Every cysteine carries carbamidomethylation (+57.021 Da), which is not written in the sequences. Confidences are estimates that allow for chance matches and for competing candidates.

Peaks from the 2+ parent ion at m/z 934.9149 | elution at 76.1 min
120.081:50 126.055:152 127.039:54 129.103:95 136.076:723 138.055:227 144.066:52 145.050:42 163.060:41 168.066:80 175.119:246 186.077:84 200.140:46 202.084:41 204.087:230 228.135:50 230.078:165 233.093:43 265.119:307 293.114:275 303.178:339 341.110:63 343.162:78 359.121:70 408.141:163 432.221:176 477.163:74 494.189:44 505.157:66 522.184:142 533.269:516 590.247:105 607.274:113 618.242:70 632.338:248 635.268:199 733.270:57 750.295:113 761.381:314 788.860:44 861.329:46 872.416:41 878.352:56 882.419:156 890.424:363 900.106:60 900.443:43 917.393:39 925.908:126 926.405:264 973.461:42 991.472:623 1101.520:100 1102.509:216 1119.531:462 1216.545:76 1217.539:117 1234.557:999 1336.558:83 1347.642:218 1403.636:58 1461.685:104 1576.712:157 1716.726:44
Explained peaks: 175.119: y1 +R; 303.178: y2 +Q; 432.221: y3 +E; 533.269: y4 +T; 632.338: y5 +V; 761.381: y6 +E; 890.424: y7 +E; 991.472: y8 +T; 1119.531: y9 +Q; 1234.557: y10 +D; 1347.642: y11 +L; 1461.685: y12 +N; 1576.712: y13 +D; 788.860: y13(2+); 293.114: b2 +YE; 408.141: b3 +D; 522.184: b4 +N; 635.268: b5 +L; 750.295: b6 +D; 878.352: b7 +Q; 1336.558: b11; 872.416: y7-H2O; 973.461: y8-H2O; 1101.520: y9-H2O; 1102.509: y9-NH3; 1216.545: y10-H2O; 1217.539: y10-NH3; 505.157: b4-NH3; 618.242: b5-NH3; 733.270: b6-NH3; 861.329: b7-NH3; 265.119: a2; 494.189: a4; 607.274: a5; 925.908: prec-H2O(2+); 926.405: prec-NH3(2+); 200.140: internal-NL-CO; 202.084: internal-DN-CO; 228.135: internal-NL; 230.078: internal-DN; 341.110: internal-EDN-H2O; 343.162: internal-DNL; 359.121: internal-EDN; 136.076: Y immonium
Candidate sequences:
1. YEDNLDQTEEVTEQR	0.99
Elemental formula: C76H117N21O34
Calculated monoisotopic mass: 1867.8072 Da
Matched intensity: 84%
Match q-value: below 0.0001
Protein: KETTIN (Bmkettin, Q8T103)
Location: 4324-4338
Species: Bombyx mori
Observed mass: 1867.815 Da
Order not fixed by the main ion series: Y1-E2

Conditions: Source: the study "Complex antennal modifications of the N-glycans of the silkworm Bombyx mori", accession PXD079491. organism=Bombyx mori. Silkworm proteins, HILIC-enriched and trypsin-digested in solution (or gel bands in-gel digested), run on an Ultimate 3000 nano-HPLC with PepMap precolumn and a Q Exactive HF by LC-MS/MS. Recorded for this sample: extract: HILIC glycopeptide enrichment, trypsin in-solution digest. enzyme=trypsin. Instrument and fragmentation method: Q Exactive HF, HCD.